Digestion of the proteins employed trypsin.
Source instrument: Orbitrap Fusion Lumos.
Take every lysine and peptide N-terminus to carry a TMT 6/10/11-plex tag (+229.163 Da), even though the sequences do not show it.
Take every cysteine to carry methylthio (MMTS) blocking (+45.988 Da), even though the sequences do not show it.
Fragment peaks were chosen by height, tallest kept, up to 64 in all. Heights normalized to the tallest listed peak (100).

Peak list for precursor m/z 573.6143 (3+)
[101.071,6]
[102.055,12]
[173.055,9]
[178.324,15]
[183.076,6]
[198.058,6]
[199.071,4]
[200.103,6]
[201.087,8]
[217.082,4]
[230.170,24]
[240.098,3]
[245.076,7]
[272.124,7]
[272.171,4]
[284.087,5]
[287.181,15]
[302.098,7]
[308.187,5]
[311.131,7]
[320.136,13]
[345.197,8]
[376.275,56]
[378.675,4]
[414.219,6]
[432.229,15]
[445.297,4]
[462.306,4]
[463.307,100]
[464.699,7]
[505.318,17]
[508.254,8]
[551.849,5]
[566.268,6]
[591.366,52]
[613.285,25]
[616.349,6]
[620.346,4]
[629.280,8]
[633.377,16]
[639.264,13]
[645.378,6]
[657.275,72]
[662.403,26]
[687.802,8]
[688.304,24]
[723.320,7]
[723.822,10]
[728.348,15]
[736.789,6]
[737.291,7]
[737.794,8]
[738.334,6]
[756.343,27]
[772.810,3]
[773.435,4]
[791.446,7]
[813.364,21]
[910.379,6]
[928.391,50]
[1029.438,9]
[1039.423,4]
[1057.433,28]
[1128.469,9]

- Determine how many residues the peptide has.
  A total of 11 residues.

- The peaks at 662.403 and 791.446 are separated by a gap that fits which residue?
  Difference 129.043, in line with glutamate (E) (residue mass 129.043).

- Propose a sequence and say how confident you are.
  {"DCYVGDEAQSK": "90%"}

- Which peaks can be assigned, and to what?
  101.071 Imm-Q, 102.055 Imm-E, 173.055 int GD, 183.076 int EA-18, 200.103 int AQ, 201.087 int EA, 217.082 int DE-28, 230.170 intact tag, 245.076 int DE, 272.124 int VGD, 284.087 int GDE-18, 287.181 y_3-18(2+), 302.098 int GDE, 345.197 b_1, 376.275 y_1, 445.297 y_2-18, 463.307 y_2, 591.366 y_3, 645.378 y_4-17, 662.403 y_4, 773.435 y_5-18, 791.446 y_5

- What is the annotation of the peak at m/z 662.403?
  The ion y_4 gives the peak at m/z 662.403; it corresponds to the last 4 residues (AQSK), charge 1+.

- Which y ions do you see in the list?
  y1, y2, y3, y4 and y5.

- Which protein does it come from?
  Beta-actin-like protein 2 (Actbl2, Q8BFZ3), residues 52 to 62.

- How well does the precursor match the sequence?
  A theoretical m/z of 573.6092 puts the error at +8.9 ppm.